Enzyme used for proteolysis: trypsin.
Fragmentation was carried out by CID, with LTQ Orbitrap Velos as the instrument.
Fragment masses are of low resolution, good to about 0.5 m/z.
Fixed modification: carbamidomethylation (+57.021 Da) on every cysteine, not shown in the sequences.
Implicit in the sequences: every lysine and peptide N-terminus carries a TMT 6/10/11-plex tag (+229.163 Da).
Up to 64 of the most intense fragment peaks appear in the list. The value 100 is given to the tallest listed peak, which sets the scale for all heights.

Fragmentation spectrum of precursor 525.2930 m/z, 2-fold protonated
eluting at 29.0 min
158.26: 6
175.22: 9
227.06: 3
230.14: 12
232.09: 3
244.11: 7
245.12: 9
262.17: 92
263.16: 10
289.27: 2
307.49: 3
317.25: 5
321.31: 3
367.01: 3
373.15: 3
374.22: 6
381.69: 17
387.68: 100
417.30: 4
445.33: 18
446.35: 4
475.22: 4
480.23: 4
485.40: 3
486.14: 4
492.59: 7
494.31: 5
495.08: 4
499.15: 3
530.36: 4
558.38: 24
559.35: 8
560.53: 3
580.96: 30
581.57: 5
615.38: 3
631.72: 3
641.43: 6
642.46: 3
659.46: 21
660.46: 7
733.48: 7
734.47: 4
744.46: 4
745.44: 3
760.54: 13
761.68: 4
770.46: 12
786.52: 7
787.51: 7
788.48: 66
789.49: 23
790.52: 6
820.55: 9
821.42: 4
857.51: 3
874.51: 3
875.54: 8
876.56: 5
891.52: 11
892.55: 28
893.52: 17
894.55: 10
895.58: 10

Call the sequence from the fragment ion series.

For the precursor at m/z 525.2930 in charge state 2+, the neutral mass is 1048.571 Da.

We read the y series from the C-terminus, starting from water plus a proton (19.018):
y1 175.22: +156.20 = R
y2 262.17: +86.95 = S
y 733.48: +471.31 = maybe K(+229.16) + N; order not shown
Interval from the last y ion to the full peptide (MH+): 316.10 = S with the terminal +229.16

b ladder, read from the N-terminal end, beginning with a proton (1.007):
b1 317.25: +316.24 = S with the terminal +229.16
b 445.33: +128.08 = maybe Q, or A + G; order not shown
b 558.38: +113.05 = L/I
b 659.46: +101.08 = T
b 788.48: +129.02 = E
b 875.54: +87.06 = S
From the last b ion up to MH+ less water: 156.03 = R

The steps fix S<gap 128.08>LTESR, where a mass stands for residues that they leave open. L = Leu or Ile.

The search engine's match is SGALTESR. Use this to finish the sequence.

- GA: calculated 128.059, observed 128.08
Its calculated mass is 1048.572 Da, and the precursor gives 1048.571.

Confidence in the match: 99%
Peak identities: {"175.22": "y1", "244.11": "y2-H2O", "245.12": "y2-NH3", "262.17": "y2", "289.27": "a1", "317.25": "b1", "373.15": "y3-H2O", "417.30": "a3", "445.33": "b3", "446.35": "b3 isotope", "530.36": "a4", "558.38": "b4", "559.35": "b4 isotope", "641.43": "b5-H2O", "642.46": "b5-H2O isotope", "659.46": "b5", "660.46": "b5 isotope", "733.48": "y7", "734.47": "y7 isotope", "760.54": "a6", "770.46": "b6-H2O", "788.48": "b6", "789.49": "b6 isotope", "857.51": "b7-H2O", "875.54": "b7", "876.56": "b7 isotope"}